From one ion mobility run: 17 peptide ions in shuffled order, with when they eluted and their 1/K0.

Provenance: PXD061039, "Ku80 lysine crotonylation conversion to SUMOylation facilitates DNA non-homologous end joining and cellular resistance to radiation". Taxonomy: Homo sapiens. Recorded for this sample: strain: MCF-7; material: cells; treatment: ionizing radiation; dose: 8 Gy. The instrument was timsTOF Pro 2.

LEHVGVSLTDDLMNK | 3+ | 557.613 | 40.7 min | 0.805
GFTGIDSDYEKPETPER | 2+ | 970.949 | 24.6 min | 1.171
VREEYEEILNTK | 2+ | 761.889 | 24.2 min | 1.050
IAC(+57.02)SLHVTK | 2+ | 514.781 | 7.0 min | 0.895
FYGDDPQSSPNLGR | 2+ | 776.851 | 22.0 min | 1.014
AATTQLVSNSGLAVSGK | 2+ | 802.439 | 27.8 min | 1.066
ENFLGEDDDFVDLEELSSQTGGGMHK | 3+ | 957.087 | 71.5 min | 1.128
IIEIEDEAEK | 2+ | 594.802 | 21.3 min | 0.944
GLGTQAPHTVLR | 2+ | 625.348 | 12.4 min | 0.970
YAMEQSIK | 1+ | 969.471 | 10.4 min | 1.116
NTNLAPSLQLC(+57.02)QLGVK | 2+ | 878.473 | 54.0 min | 1.105
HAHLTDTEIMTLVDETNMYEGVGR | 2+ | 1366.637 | 61.2 min | 1.356
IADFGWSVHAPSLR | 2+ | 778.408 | 49.1 min | 1.096
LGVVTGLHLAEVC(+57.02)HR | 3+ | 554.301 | 32.1 min | 0.854
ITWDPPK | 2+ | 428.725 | 20.5 min | 0.775
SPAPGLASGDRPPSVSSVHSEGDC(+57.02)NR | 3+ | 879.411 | 16.0 min | 1.094
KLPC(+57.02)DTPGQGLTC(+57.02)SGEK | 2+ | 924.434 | 13.0 min | 1.125